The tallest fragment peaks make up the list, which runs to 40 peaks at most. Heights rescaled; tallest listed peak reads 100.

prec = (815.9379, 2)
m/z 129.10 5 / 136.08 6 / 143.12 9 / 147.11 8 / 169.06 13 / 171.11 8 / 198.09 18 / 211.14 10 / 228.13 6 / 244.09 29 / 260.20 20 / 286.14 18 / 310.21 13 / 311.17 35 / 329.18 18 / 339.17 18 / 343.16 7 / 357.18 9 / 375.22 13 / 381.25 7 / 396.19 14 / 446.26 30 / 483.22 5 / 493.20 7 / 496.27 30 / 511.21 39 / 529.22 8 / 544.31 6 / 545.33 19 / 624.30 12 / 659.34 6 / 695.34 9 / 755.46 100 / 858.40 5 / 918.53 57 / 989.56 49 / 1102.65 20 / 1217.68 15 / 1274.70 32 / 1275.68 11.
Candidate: EGGLGDLAYPLVADLK, probability 0.99
Mods: none
Molecular formula: C74H119N17O24
Monoisotopic mass: 1629.8614 Da
Backbone bonds with an ion: 12 of 15
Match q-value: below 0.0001
Marked peaks: 147.11 (y1), 260.20 (y2), 375.22 (y3), 446.26 (y4), 545.33 (y5), 755.46 (y7), 918.53 (y8), 989.56 (y9), 1102.65 (y10), 1217.68 (y11), 1274.70 (y12), 244.09 (b3), 357.18 (b4), 529.22 (b6), 129.10 (y1-H2O), 169.06 (b2-H2O), 339.17 (b4-H2O), 396.19 (b5-H2O), 511.21 (b6-H2O), 624.30 (b7-H2O), 695.34 (b8-H2O), 858.40 (b9-H2O), 329.18 (a4), 143.12 (int GL-CO), 171.11 (int GL), 211.14 (int PL), 228.13 (int GGL), 286.14 (int LGD), 310.21 (int PLV), 343.16 (int GLGD), 381.25 (int PLVA), 496.27 (int PLVAD), 136.08 (imm Y)

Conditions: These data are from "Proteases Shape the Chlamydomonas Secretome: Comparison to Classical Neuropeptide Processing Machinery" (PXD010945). The sample is from Chlamydomonas reinhardtii. The sample: material: soluble secretome of mating gametes; extract: SDS-PAGE gel slice, tryptic digest. The proteins underwent trypsin digestion. These spectra were measured on Orbitrap Fusion.